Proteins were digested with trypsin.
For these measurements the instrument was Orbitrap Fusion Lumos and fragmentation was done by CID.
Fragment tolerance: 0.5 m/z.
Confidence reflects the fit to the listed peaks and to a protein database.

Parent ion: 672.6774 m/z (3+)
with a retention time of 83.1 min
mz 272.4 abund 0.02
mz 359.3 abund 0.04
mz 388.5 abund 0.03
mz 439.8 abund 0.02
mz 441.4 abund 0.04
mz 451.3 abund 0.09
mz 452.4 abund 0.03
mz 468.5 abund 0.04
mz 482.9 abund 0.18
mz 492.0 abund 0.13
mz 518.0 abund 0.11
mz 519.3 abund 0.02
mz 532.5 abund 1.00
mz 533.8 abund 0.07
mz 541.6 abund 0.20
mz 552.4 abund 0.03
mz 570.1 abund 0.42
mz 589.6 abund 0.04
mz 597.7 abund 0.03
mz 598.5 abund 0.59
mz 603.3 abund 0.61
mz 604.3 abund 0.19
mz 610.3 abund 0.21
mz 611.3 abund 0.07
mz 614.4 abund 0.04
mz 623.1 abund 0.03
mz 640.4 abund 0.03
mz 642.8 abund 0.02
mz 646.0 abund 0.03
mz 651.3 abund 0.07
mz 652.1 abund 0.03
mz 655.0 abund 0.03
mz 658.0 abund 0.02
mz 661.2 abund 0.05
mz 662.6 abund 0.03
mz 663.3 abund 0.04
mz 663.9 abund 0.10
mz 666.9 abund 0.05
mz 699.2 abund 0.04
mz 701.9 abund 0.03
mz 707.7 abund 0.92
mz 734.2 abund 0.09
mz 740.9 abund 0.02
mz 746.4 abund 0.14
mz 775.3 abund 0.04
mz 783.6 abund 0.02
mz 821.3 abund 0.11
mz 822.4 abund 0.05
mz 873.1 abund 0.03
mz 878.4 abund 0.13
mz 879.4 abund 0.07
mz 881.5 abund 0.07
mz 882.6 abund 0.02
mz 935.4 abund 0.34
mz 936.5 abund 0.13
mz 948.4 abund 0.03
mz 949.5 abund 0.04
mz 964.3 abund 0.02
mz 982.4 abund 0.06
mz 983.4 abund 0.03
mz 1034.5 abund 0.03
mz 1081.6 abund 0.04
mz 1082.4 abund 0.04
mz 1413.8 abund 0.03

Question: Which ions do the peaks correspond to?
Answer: 359.3 (y3 +SPR); 603.3 (y5 +PM[Oxidation]); 821.3 (y7 +FA); 878.4 (y8 +G); 439.8 (y8++); 935.4 (y9 +G); 1034.5 (y10 +V); 518.0 (y10++); 734.2 (b4); 881.5 (b5 +F); 982.4 (b6 +T); 492.0 (b6++); 1081.6 (b7 +V); 541.6 (b7++); 570.1 (b8++ +G); 598.5 (b9++ +G); 1413.8 (b11 +FA); 707.7 (b11++); 873.1 (b14++ +PM[Oxidation]S); 604.3 (y5 iso1); 822.4 (y7 iso1); 879.4 (y8 iso1); 882.6 (b5 iso1); 936.5 (y9 iso1); 983.4 (b6 iso1)

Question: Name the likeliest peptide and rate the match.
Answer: {"[TMTpro]-DVTNFTVGGFAPM[Oxidation]SPR": "99%"}

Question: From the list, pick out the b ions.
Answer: b4, b5, b6, b7, b8, b9, b11 and b14.